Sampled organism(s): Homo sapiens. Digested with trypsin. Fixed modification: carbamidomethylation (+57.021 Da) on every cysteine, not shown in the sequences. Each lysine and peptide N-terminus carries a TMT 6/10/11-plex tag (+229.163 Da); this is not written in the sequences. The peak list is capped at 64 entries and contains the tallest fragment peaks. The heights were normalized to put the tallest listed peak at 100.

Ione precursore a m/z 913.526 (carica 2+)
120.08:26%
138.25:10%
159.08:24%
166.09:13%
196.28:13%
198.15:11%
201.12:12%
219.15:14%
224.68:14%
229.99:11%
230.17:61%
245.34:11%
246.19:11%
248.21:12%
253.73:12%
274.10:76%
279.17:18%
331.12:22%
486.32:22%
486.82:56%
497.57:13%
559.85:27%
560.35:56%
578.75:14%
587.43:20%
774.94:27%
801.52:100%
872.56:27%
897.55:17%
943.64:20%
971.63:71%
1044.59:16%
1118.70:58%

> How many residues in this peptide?
13 amino acid residues.

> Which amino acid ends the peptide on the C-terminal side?
F, phenylalanine.

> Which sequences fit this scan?
KVDAVFVGTGDLF 0.99

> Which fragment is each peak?
120.08 [imm F]; 166.09 [y1+]; 230.17 [cleaved tag]; 274.10 [int TGD]; 279.17 [y2+]; 331.12 [int GTGD]; 559.85 [b6++]; 587.43 [b1+]; 801.52 [b3+]; 872.56 [b4+]; 971.63 [b5+]; 1118.70 [b6+]

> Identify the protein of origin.
Pyridoxal kinase (PDXK, O00764), residues 225 to 237.